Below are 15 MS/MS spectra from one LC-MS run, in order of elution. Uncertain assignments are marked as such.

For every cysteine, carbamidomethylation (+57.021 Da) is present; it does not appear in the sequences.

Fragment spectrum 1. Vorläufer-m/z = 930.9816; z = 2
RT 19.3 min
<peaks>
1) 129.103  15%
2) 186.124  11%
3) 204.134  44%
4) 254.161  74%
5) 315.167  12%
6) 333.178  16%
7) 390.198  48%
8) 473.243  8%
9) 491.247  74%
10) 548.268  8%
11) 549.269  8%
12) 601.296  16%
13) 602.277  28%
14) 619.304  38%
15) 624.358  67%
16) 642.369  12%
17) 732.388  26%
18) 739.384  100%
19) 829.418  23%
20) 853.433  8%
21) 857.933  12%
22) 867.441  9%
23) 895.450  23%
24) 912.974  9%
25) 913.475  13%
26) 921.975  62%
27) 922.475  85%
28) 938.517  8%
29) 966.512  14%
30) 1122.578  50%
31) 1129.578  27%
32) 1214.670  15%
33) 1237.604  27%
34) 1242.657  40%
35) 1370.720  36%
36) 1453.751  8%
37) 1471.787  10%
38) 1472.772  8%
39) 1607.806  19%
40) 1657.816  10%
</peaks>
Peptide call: RPGQGKN(+0.98)NIYIQTGEGK (99%)
Calculated mass: 1859.9490 Da
Bonds covered: 12 of 16
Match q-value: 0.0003
Observed mass: 1859.949 Da
Interpreted peaks: y2 = 204.13 | y3 = 333.18 | y4 = 390.20 | y5 = 491.25 | y6 = 619.30 | y7 = 732.39 | y8 = 895.45 | y10 = 1122.58 | y11 = 1237.60 | y15 = 1607.81 | b2 = 254.16 | b6 = 624.36 | b7 = 739.38 | b8 = 853.43 | b9 = 966.51 | b10 = 1129.58 | b11 = 1242.66 | b12 = 1370.72 | b15 = 1657.82 | b15^2+ = 829.42 | b16^2+ = 857.93 | y1-18 = 129.10 | y2-18 = 186.12 | y3-18 = 315.17 | y6-18 = 601.30 | y6-17 = 602.28 | b13-18 = 1453.75 | a9 = 938.52 | a11 = 1214.67 | parent-18^2+ = 921.98 | parent-17^2+ = 922.48

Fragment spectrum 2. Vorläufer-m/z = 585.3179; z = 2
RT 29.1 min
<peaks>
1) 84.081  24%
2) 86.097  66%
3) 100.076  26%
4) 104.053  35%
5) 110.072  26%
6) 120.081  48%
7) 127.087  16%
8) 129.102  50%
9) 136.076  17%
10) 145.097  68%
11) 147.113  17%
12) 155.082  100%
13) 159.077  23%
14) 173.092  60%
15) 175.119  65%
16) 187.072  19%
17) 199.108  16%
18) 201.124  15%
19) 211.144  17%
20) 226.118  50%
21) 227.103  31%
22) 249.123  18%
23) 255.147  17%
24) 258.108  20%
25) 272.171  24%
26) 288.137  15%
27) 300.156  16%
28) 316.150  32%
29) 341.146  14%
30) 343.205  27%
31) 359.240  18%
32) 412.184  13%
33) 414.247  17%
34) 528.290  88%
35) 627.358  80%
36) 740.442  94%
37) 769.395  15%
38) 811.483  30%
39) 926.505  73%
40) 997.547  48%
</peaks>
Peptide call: ATAN(+0.98)ALVNAAPR (99%)
Calculated mass: 1168.6200 Da
Bonds covered: 10 of 11
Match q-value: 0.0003
Observed mass: 1168.621 Da
Interpreted peaks: y1 = 175.12 | y2 = 272.17 | y3 = 343.21 | y4 = 414.25 | y5 = 528.29 | y6 = 627.36 | y7 = 740.44 | y8 = 811.48 | y9 = 926.51 | y10 = 997.55 | b2 = 173.09 | y2-17 = 255.15 | b2-18 = 155.08 | b3-18 = 226.12 | b4-18 = 341.15 | b5-18 = 412.18 | a2 = 145.10 | internal AN(+0.98)-28 = 159.08 | internal AN(+0.98) = 187.07 | internal AN(+0.98)A = 258.11 | internal N(+0.98)AL = 300.16 | L/I immonium = 86.10

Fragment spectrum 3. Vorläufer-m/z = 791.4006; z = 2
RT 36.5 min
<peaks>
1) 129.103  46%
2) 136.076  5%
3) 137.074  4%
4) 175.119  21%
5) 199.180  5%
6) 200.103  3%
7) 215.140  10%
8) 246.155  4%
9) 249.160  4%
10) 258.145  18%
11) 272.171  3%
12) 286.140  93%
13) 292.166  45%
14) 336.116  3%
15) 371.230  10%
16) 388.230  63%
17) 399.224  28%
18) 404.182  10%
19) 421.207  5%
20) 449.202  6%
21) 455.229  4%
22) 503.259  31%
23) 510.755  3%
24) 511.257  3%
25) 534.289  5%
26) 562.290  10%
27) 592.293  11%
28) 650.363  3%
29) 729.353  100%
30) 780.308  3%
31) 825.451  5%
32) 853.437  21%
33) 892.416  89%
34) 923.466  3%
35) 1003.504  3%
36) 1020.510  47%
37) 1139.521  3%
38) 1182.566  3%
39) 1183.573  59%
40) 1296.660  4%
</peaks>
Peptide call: GDIIYKYPEN(+0.98)NVR (98%)
Calculated mass: 1580.7835 Da
Bonds covered: 8 of 12
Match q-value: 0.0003
Observed mass: 1580.787 Da
Interpreted peaks: y1 = 175.12 | y3 = 388.23 | y4 = 503.26 | y6 = 729.35 | y7 = 892.42 | y8 = 1020.51 | y8^2+ = 510.76 | y9 = 1183.57 | y9^2+ = 592.29 | y10 = 1296.66 | b3 = 286.14 | b4 = 399.22 | b5 = 562.29 | b7 = 853.44 | a3 = 258.15 | a4 = 371.23 | a5 = 534.29 | a7 = 825.45 | internal YK = 292.17 | internal YKY = 455.23 | Y immonium = 136.08 | y8^2+ isotope = 511.26

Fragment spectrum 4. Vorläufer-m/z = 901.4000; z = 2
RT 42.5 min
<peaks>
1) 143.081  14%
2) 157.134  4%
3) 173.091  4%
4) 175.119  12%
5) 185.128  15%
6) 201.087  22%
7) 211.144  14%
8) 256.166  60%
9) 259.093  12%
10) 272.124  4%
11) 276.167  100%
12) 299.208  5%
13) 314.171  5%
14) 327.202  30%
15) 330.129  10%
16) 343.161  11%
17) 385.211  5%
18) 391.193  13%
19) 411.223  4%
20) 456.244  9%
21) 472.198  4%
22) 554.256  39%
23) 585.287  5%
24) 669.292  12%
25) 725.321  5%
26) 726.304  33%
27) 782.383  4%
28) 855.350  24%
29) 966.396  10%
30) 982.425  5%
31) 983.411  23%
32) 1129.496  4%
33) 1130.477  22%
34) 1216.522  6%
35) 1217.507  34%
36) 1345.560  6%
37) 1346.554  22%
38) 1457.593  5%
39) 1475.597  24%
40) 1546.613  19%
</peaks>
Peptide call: AALAEESFQEGN(+0.98)YDTR (99%)
Calculated mass: 1800.7802 Da
Bonds covered: 14 of 15
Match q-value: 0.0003
Observed mass: 1800.785 Da
Interpreted peaks: y1 = 175.12 | y2 = 276.17 | y3 = 391.19 | y4 = 554.26 | y5 = 669.29 | y6 = 726.30 | y7 = 855.35 | y8 = 983.41 | y9 = 1130.48 | y10 = 1217.51 | y11 = 1346.55 | y12 = 1475.60 | y13 = 1546.61 | b2 = 143.08 | b3 = 256.17 | b4 = 327.20 | b5 = 456.24 | b6 = 585.29 | y12-18 = 1457.59 | a4 = 299.21 | internal AL-28 = 157.13 | internal AE-28 = 173.09 | internal AL = 185.13 | internal AE = 201.09 | internal EE = 259.09 | internal LAE = 314.17 | internal AEE = 330.13 | internal ALAE = 385.21

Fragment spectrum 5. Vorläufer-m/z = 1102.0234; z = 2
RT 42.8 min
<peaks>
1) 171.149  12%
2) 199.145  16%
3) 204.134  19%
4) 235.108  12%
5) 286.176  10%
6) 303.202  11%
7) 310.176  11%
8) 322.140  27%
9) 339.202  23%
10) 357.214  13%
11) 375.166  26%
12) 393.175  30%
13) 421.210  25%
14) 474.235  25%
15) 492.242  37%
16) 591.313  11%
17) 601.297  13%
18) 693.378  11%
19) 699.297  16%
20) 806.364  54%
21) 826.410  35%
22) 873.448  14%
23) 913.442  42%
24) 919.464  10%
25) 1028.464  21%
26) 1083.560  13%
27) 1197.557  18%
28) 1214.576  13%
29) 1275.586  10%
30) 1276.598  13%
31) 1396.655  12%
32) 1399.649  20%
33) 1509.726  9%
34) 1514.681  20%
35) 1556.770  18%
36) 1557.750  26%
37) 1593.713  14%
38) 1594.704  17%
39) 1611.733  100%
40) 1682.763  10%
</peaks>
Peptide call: VVSAYAPN(+0.98)GQSVDSPQYQYK selected as M+1 (90%)
Calculated mass: 2201.0277 Da
Bonds covered: 13 of 19
Observed mass: 2202.032 Da (M+1 peak)
Interpreted peaks: y2 = 310.18 | y4 = 601.30 | y6 = 826.41 | y7 = 913.44 | y8 = 1028.46 | y10 = 1214.58 | y12 = 1399.65 | y13 = 1514.68 | y14 = 1611.73 | y14^2+ = 806.36 | y15 = 1682.76 | b2 = 199.15 | b3 = 286.18 | b4 = 357.21 | b6 = 591.31 | y3-17 = 421.21 | y10-17 = 1197.56 | y14-18 = 1593.71 | y14-17 = 1594.70 | b4-18 = 339.20 | a2 = 171.15 | internal AY = 235.11 | internal SAY = 322.14 | internal SAYA = 393.18

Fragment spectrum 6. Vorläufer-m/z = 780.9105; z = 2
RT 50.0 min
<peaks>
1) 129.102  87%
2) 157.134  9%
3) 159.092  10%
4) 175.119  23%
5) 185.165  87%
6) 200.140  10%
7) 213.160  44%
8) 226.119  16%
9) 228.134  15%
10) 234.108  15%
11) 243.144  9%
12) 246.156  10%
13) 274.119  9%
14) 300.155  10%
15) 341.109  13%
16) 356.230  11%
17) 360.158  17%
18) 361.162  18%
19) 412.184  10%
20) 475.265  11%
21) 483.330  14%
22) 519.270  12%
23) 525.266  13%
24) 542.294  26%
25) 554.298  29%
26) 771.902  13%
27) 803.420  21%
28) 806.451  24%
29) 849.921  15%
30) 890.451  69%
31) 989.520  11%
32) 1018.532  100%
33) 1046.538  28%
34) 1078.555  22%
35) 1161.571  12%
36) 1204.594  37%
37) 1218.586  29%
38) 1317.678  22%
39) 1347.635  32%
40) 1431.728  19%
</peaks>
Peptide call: KNLGEPDAFISGVGR selected as M+1 (99%)
Calculated mass: 1558.8104 Da
Bonds covered: 7 of 14
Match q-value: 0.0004
Observed mass: 1559.806 Da (M+1 peak)
Interpreted peaks: y1 = 175.12 | y5 = 475.27 | y8 = 806.45 | y10 = 1018.53 | y12 = 1204.59 | y13 = 1317.68 | y14 = 1431.73 | b2 = 243.14 | b3 = 356.23 | b5 = 542.29 | b2-17 = 226.12 | b5-17 = 525.27 | parent-17^2+ = 771.90 | internal LGE = 300.16

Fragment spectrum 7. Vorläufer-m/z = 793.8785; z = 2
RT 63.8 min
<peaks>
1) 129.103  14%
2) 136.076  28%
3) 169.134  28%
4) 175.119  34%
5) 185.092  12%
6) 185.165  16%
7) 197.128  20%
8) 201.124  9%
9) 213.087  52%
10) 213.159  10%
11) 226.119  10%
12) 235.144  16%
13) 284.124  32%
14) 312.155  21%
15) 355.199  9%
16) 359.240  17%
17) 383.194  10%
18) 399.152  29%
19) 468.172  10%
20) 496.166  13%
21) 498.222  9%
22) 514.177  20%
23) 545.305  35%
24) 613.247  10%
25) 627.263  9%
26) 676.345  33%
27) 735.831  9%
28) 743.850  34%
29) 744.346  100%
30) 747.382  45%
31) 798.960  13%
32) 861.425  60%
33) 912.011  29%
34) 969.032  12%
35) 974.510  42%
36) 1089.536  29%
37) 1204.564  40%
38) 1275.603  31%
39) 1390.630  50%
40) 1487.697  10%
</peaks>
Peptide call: VPDAN(+0.98)DLNAMGEALR (99%)
Calculated mass: 1585.7406 Da
Bonds covered: 12 of 14
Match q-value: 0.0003
Observed mass: 1585.742 Da
Interpreted peaks: y1 = 175.12 | y3 = 359.24 | y5 = 545.31 | y6 = 676.35 | y7 = 747.38 | y8 = 861.43 | y9 = 974.51 | y10 = 1089.54 | y11 = 1204.56 | y12 = 1275.60 | y13 = 1390.63 | y14^2+ = 744.35 | b2 = 197.13 | b3 = 312.16 | b4 = 383.19 | b5 = 498.22 | b6 = 613.25 | y14-17^2+ = 735.83 | a2 = 169.13 | a4 = 355.20 | internal PD-28 = 185.09 | internal PD = 213.09 | internal PDA = 284.12 | internal PDAN(+0.98) = 399.15 | internal PDAN(+0.98)D = 514.18 | internal PDAN(+0.98)DL = 627.26

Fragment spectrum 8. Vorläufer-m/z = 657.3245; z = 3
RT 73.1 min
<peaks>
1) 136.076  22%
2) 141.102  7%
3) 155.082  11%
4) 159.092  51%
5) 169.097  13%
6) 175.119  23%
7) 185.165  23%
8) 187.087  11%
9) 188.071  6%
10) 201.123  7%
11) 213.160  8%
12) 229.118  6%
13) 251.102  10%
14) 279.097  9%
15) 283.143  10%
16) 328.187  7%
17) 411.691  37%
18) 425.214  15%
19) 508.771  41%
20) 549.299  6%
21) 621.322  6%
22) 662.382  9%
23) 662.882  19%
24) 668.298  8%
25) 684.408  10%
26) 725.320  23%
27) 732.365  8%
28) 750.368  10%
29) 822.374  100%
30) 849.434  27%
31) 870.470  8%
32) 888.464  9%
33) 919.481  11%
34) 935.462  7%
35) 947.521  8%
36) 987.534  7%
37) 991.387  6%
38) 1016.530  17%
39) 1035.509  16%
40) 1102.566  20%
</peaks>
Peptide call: KTYDIEVWLPGQN(+0.98)SYR (95%)
Calculated mass: 1968.9581 Da
Bonds covered: 9 of 15
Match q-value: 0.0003
Observed mass: 1968.952 Da
Interpreted peaks: y1 = 175.12 | y3 = 425.21 | y5 = 668.30 | y6 = 725.32 | y7 = 822.37 | y7^2+ = 411.69 | y8 = 935.46 | b5 = 621.32 | b6 = 750.37 | b7 = 849.43 | b8 = 1035.51 | internal PG = 155.08 | internal DI-28 = 201.12 | internal DI = 229.12 | internal SY = 251.10 | internal YD = 279.10 | Y immonium = 136.08 | W immonium = 159.09

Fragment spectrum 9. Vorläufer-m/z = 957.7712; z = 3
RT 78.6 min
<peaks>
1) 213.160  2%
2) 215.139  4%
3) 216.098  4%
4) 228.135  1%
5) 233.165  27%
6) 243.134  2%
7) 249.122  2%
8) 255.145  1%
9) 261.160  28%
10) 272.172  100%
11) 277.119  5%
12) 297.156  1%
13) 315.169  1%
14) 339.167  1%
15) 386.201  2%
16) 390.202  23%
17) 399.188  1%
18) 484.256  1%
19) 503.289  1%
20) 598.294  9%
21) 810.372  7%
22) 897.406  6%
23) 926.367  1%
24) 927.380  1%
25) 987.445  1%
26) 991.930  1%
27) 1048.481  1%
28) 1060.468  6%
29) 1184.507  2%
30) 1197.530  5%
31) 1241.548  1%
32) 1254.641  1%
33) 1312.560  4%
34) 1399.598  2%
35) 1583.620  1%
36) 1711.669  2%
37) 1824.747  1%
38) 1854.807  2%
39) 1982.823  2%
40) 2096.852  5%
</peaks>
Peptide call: LFELGGSAIEGSYFSN(+0.98)HYSPDNPDPR selected as M+1 (90%)
Calculated mass: 2869.2831 Da
Bonds covered: 14 of 25
Observed mass: 2870.292 Da (M+1 peak)
Interpreted peaks: y2 = 272.17 | y4 = 484.26 | y5 = 598.29 | y7 = 810.37 | y8 = 897.41 | y9 = 1060.47 | y10 = 1197.53 | y11 = 1312.56 | y12 = 1399.60 | y16^2+ = 927.38 | y17 = 1982.82 | y22^2+ = 1184.51 | b2 = 261.16 | b3 = 390.20 | b4 = 503.29 | b18^2+ = 987.45 | y2-17 = 255.15 | a2 = 233.17 | internal EL-28 = 215.14 | internal GSA = 216.10 | internal LGG = 228.14 | internal EL = 243.13 | internal FE-28 = 249.12 | internal FE = 277.12 | internal LGGS = 315.17

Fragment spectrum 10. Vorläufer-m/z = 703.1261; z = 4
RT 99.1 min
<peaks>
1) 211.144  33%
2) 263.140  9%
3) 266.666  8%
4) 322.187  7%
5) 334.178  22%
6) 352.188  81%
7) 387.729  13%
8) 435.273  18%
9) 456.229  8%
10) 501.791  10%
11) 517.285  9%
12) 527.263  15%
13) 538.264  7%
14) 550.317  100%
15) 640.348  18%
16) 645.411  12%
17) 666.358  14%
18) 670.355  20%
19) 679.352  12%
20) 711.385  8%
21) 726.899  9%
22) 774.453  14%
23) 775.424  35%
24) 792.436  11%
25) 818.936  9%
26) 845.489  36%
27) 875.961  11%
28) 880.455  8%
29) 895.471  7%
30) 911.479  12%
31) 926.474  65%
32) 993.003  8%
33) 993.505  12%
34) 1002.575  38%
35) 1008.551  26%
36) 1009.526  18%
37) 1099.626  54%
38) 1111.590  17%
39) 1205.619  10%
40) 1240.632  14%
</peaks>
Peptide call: LAPLMNALYANSPIVEGKPSGYLSFR selected as M+1 (98%)
Calculated mass: 2807.4680 Da
Bonds covered: 13 of 25
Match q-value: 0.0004
Observed mass: 2808.475 Da (M+1 peak)
Interpreted peaks: y2 = 322.19 | y8 = 926.47 | y10 = 1111.59 | y11 = 1240.63 | y12^2+ = 670.36 | y13^2+ = 726.90 | y14^2+ = 775.42 | y14^3+ = 517.29 | y15^2+ = 818.94 | y16^2+ = 875.96 | y17^2+ = 911.48 | y18^2+ = 993.00 | b6 = 640.35 | b7 = 711.39 | y5-18^2+ = 334.18 | internal PL = 211.14 | internal PLMN = 456.23 | internal PLMNA = 527.26 | y18^2+ isotope = 993.51

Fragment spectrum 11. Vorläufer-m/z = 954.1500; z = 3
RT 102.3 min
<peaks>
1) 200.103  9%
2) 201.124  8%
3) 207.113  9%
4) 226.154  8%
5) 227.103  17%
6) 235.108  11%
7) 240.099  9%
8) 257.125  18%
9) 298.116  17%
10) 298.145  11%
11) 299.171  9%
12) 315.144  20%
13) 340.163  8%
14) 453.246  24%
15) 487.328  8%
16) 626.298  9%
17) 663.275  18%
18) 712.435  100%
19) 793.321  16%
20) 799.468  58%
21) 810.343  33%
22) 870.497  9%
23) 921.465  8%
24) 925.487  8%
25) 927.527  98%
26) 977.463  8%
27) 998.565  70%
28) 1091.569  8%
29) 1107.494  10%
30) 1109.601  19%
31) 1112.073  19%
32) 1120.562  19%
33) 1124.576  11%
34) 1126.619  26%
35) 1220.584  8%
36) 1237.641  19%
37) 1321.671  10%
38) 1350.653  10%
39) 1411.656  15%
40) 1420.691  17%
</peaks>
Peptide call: AYN(+0.98)GQQFPEALSLWQQAGASPGANILK (85%)
Calculated mass: 2859.4192 Da
Bonds covered: 11 of 26
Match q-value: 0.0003
Observed mass: 2859.428 Da
Interpreted peaks: y4 = 487.33 | y7 = 712.44 | y8 = 799.47 | y9 = 870.50 | y10 = 927.53 | y11 = 998.57 | y12 = 1126.62 | b2 = 235.11 | b6 = 663.28 | b7 = 810.34 | b13 = 1420.69 | y12-17 = 1109.60 | b7-17 = 793.32 | a2 = 207.11 | internal QA = 200.10 | internal LS = 201.12 | internal PE = 227.10 | internal QQ = 257.13 | internal ANI = 299.17 | internal WQ = 315.14 | internal PGAN = 340.16 | internal PGANI = 453.25

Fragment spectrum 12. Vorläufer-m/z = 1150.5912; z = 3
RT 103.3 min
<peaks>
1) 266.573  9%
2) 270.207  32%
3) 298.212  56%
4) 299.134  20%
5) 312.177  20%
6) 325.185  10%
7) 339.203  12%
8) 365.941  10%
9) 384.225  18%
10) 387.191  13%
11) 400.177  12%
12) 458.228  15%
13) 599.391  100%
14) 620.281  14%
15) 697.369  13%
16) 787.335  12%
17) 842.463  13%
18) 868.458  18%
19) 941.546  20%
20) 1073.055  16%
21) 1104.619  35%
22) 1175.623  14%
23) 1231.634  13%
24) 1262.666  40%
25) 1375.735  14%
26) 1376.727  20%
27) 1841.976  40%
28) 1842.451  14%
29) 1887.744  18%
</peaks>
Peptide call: LLAVNDADGTIFN(+0.98)GDGIDVTALSAYVQDPKNLK selected as M+1 (60%); LLAVN(+0.98)DADGTIFNGDGIDVTALSAYVQDPKNLK selected as M+1 (20%); LLAVNDADGTIFNGDGIDVTALSAYVQDPKNLK selected as M+2 (10%)
Either deamidation, or the instrument picked a heavier isotope.
Observed mass: 3448.752 Da (M+1 peak)
Interpreted peaks (first sequence): y5 = 599.39 | y7 = 842.46 | y8 = 941.55 | y9 = 1104.62 | y10 = 1175.62 | y11 = 1262.67 | y12 = 1375.74 | b3 = 298.21 | y23-17^2+ = 1231.63 | y12 isotope = 1376.73

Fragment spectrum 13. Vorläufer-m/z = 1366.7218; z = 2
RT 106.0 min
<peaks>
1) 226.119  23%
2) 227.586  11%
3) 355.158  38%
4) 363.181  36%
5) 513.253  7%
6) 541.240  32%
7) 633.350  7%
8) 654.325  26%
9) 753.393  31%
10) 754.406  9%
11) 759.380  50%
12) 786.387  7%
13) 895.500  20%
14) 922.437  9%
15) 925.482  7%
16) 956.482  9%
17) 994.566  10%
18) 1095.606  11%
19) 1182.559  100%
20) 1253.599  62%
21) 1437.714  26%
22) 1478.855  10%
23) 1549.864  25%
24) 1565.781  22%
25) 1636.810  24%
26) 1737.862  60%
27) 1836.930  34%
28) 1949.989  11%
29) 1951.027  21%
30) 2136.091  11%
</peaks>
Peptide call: KLPQEWLVTAQALAPYYPAIDMGR selected as M+1 (99%)
Calculated mass: 2730.4203 Da
Bonds covered: 12 of 23
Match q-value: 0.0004
Observed mass: 2731.429 Da (M+1 peak)
Interpreted peaks: y3 = 363.18 | y7 = 759.38 | y8 = 922.44 | y10 = 1182.56 | y11 = 1253.60 | y13 = 1437.71 | y14 = 1565.78 | y15 = 1636.81 | y16 = 1737.86 | y17 = 1836.93 | y18 = 1949.99 | y19 = 2136.09 | b7 = 895.50 | b8 = 994.57 | b9 = 1095.61 | b13 = 1478.86 | b14 = 1549.86 | internal PQ = 226.12 | internal PQE = 355.16 | internal PQEW = 541.24 | internal PQEWL = 654.33 | internal PQEWLV = 753.39

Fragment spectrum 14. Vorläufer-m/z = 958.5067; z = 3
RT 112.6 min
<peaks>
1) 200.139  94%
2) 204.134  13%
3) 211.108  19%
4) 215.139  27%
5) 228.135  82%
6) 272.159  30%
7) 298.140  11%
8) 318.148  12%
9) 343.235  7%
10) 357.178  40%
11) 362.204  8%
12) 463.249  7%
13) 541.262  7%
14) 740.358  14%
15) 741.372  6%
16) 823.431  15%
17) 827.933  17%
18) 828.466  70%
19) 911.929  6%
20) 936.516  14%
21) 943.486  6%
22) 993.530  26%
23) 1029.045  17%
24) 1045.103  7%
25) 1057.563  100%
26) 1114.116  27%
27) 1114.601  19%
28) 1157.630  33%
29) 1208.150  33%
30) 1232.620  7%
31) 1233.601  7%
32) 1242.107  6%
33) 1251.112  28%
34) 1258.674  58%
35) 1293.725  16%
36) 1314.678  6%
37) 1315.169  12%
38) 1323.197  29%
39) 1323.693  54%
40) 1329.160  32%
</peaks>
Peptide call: NLETTSLGAAFLGGLGAGIWDSPEAIRR selected as M+1 (90%)
Calculated mass: 2871.4879 Da
Bonds covered: 11 of 27
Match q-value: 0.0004
Observed mass: 2872.498 Da (M+1 peak)
Interpreted peaks: y7 = 828.47 | y8 = 943.49 | y16^2+ = 827.93 | y19^2+ = 993.53 | y20^2+ = 1029.05 | y21^2+ = 1057.56 | y22^2+ = 1114.12 | y23^2+ = 1157.63 | y24^2+ = 1208.15 | y25^2+ = 1258.67 | y26^2+ = 1323.20 | b2 = 228.14 | b3 = 357.18 | y8-18^2+ = 463.25 | b2-17 = 211.11 | b5-18 = 541.26 | b7-18 = 741.37 | b14-18 = 1314.68 | a2 = 200.14 | internal PEA = 298.14 | y26^2+ isotope = 1323.69

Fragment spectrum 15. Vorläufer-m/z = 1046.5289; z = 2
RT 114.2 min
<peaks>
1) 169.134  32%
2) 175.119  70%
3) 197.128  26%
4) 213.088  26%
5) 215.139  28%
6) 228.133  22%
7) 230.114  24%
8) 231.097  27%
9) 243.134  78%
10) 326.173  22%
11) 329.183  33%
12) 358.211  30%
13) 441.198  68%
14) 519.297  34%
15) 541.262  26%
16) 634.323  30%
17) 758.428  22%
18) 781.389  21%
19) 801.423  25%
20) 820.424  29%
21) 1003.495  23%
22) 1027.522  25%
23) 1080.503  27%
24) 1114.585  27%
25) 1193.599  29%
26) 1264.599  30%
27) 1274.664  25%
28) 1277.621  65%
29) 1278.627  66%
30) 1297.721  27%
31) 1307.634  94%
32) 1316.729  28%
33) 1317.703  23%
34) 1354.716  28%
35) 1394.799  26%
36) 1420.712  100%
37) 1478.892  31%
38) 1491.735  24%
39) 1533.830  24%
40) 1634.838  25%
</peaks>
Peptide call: ETVQTLLNLEMAATAEMVK (90%)
Calculated mass: 2091.0592 Da
Bonds covered: 7 of 18
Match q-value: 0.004
Observed mass: 2091.043 Da
Interpreted peaks: y8 = 820.42 | y10 = 1080.50 | y11 = 1193.60 | y12 = 1307.63 | y13 = 1420.71 | y15 = 1634.84 | b2 = 231.10 | b2-18 = 213.09 | b4-17 = 441.20 | b5-18 = 541.26 | internal TVQ = 329.18

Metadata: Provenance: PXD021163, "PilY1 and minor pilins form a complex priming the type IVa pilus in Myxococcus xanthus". Derived from Myxococcus xanthus DK 1622. Sample details: strain: DK1622 derivative. Proteins were cut into peptides with trypsin. Which instrument? Q Exactive.